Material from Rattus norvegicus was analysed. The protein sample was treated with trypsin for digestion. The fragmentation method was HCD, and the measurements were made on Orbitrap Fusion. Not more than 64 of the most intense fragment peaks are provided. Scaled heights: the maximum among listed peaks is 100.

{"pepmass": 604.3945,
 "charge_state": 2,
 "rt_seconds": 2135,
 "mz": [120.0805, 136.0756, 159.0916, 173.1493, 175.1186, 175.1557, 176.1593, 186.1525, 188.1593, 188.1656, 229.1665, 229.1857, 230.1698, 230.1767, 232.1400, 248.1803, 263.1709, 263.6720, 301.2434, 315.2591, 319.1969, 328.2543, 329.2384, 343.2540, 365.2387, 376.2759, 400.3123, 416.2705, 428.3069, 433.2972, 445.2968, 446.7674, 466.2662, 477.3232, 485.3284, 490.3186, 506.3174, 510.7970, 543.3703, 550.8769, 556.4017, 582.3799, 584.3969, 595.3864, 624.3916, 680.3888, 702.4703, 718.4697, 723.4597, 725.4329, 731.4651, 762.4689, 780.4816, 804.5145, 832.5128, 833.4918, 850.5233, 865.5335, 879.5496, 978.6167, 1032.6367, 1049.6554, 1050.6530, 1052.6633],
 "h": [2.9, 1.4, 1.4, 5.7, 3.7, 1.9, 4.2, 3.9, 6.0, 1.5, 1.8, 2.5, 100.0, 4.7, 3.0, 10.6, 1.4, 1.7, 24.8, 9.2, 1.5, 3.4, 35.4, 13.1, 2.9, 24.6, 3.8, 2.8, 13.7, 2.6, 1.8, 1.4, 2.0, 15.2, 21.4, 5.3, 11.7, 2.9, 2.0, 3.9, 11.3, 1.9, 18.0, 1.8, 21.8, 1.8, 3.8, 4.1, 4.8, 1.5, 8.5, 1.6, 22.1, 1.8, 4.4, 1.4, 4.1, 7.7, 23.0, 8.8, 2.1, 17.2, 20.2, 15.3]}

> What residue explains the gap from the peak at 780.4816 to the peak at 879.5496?
A residue mass of 99.0684, that of valine (V), matches the observed gap of 99.0680.

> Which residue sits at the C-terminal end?
Lysine (K).

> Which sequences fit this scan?
  (tmt)-VVGVFTK(tmt), probability 0.99

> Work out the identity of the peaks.
376.28 (y1) | 477.32 (y2) | 624.39 (y3) | 723.46 (y4) | 780.48 (y5) | 879.55 (y6) | 329.24 (b1) | 428.31 (b2) | 485.33 (b3) | 584.40 (b4) | 731.47 (b5) | 832.51 (b6) | 762.47 (y5-H2O) | 301.24 (a1) | 400.31 (a2) | 556.40 (a4) | 804.51 (a6) | 595.39 (precursor-H2O++) | 120.08 (imm(F)) | 230.17 (whole tag)

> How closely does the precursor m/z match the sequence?
Error in ppm: +0.2 (calculated m/z 604.3944).

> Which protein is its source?
P-type phospholipid transporter (Abcb1a, A0A9K3Y745), residues 727 to 733 (other genes whose proteins hold it: 1).

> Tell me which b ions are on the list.
b1, b2, b3, b4, b5 and b6.